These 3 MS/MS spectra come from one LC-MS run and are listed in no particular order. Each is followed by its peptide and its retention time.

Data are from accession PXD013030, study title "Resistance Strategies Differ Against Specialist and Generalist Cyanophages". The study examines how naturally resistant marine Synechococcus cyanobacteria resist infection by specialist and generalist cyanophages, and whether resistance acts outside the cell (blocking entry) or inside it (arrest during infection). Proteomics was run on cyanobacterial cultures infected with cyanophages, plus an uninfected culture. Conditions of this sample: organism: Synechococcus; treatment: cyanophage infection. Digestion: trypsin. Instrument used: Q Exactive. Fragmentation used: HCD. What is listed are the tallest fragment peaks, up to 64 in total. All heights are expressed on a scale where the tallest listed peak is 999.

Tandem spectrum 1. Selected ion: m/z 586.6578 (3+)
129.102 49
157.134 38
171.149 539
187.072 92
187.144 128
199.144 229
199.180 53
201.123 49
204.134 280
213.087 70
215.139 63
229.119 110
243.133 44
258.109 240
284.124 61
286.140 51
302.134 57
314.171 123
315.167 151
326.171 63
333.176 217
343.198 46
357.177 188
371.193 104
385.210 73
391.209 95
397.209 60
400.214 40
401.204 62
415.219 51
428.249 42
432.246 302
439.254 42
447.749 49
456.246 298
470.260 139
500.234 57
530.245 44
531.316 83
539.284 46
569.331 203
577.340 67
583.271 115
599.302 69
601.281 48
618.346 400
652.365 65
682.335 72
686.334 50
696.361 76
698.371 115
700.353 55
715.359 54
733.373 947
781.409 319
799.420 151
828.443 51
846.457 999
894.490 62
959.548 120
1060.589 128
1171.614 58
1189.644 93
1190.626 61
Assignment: VVDAAIETIIDSVVEGK
Reliability: 0.99
Matched peaks:
| m/z | ion |
|---|---|
| 846.46 | y(8) |
| 733.37 | y(7) |
| 171.15 | a(2) |
| 618.35 | y(6) |
| 781.41 | b(8)-H2O |
| 432.25 | y(4) |
| 456.25 | b(5) |
| 204.13 | y(2) |
| 258.11 | internal DAA |
| 199.14 | b(2) |
| 333.18 | y(3) |
| 569.33 | b(6) |
| 357.18 | internal VDAA |
| 799.42 | b(8) |
| 315.17 | y(3)-H2O |
| 1060.59 | y(10) |
| 187.14 | internal TI-CO |
| 314.17 | b(3) |
| 959.55 | y(9) |
| 698.37 | b(7) |
| 229.12 | internal ID |
| 371.19 | internal DAAI |
| 187.07 | internal DA |
| 531.32 | y(5) |
| 385.21 | b(4) |
| 215.14 | internal TI |
| 401.20 | internal DSVV |
| 894.49 | b(9)-H2O |
| 284.12 | internal DSV-H2O |
| 1171.61 | y(11)-H2O |
| 302.13 | internal DSV |
| 715.36 | y(7)-H2O |
| 286.14 | internal VDA |
| 828.44 | y(8)-H2O |
| 415.22 | y(4)-NH3 |
| 201.12 | internal ID-CO |
| 129.10 | y(1)-H2O |
| 243.13 | internal IE |
| 428.25 | a(5) |
tR = 228.0 min

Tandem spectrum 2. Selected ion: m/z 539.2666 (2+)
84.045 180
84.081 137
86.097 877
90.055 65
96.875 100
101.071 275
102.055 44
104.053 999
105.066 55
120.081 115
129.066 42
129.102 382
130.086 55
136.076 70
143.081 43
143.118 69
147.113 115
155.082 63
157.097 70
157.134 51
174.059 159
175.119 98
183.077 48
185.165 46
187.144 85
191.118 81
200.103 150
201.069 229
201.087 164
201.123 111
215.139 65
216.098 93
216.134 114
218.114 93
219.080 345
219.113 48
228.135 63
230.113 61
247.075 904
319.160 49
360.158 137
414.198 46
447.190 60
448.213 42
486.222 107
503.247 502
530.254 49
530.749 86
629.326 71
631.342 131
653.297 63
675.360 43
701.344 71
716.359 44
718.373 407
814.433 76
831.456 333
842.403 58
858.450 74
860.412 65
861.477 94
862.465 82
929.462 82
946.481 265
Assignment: MDLSKPSTQA
Reliability: 0.99
Matched peaks:
| m/z | ion |
|---|---|
| 104.05 | imm. M |
| 247.08 | b(2) |
| 86.10 | imm. L/I |
| 503.25 | y(5) |
| 718.37 | y(7) |
| 219.08 | a(2) |
| 831.46 | y(8) |
| 101.07 | imm. Q |
| 946.48 | y(9) |
| 84.05 | imm. Q-NH3 |
| 201.09 | y(2)-NH3 |
| 200.10 | y(2)-H2O |
| 84.08 | imm. K-NH3 |
| 360.16 | b(3) |
| 631.34 | y(6) |
| 216.13 | internal SK |
| 201.12 | internal LS |
| 486.22 | y(5)-NH3 |
| 218.11 | y(2) |
| 530.75 | parent-NH3++ |
| 929.46 | y(9)-NH3 |
| 814.43 | y(8)-NH3 |
| 701.34 | y(7)-NH3 |
| 90.06 | y(1) |
| 860.41 | b(8) |
| 230.11 | internal TQ |
| 447.19 | b(4) |
| 842.40 | b(8)-H2O |
| 319.16 | y(3) |
| 530.25 | parent-H2O++ |
| 414.20 | internal PSTQ |
tR = 76.9 min

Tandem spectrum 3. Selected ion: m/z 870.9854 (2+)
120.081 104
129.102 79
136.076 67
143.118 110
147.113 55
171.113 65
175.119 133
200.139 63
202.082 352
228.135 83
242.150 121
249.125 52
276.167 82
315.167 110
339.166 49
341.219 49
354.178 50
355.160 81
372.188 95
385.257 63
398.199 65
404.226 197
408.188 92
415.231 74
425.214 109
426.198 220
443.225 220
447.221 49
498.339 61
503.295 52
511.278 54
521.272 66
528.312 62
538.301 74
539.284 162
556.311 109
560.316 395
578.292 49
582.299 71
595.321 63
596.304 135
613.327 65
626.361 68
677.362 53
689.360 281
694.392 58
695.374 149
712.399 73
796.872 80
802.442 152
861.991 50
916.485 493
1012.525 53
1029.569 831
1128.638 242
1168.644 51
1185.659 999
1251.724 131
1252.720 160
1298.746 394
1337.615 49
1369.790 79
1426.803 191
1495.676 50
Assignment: SNLGALGVLNLEGVQTR
Reliability: 0.99
Matched peaks:
| m/z | ion |
|---|---|
| 1185.66 | y(11) |
| 1029.57 | y(9) |
| 916.49 | y(8) |
| 560.32 | y(5) |
| 1298.75 | y(12) |
| 202.08 | b(2) |
| 689.36 | y(6) |
| 1128.64 | y(10) |
| 426.20 | b(5)-NH3 |
| 443.23 | b(5) |
| 404.23 | y(3) |
| 1426.80 | y(14) |
| 539.28 | b(6)-NH3 |
| 802.44 | y(7) |
| 695.37 | b(8)-NH3 |
| 596.30 | b(7)-NH3 |
| 175.12 | y(1) |
| 242.15 | internal LGA |
| 143.12 | internal LG-CO |
| 315.17 | b(3) |
| 556.31 | b(6) |
| 425.21 | b(5)-H2O |
| 372.19 | b(4) |
| 228.14 | internal NL |
| 276.17 | y(2) |
| 355.16 | b(4)-NH3 |
| 1369.79 | y(13) |
| 415.23 | a(5) |
| 538.30 | b(6)-H2O |
| 712.40 | b(8) |
| 613.33 | b(7) |
| 171.11 | internal LG |
| 595.32 | b(7)-H2O |
| 200.14 | internal NL-CO |
| 528.31 | a(6) |
| 694.39 | b(8)-H2O |
| 503.30 | y(4) |
| 1168.64 | y(11)-NH3 |
| 354.18 | b(4)-H2O |
| 341.22 | internal LNL |
tR = 186.6 min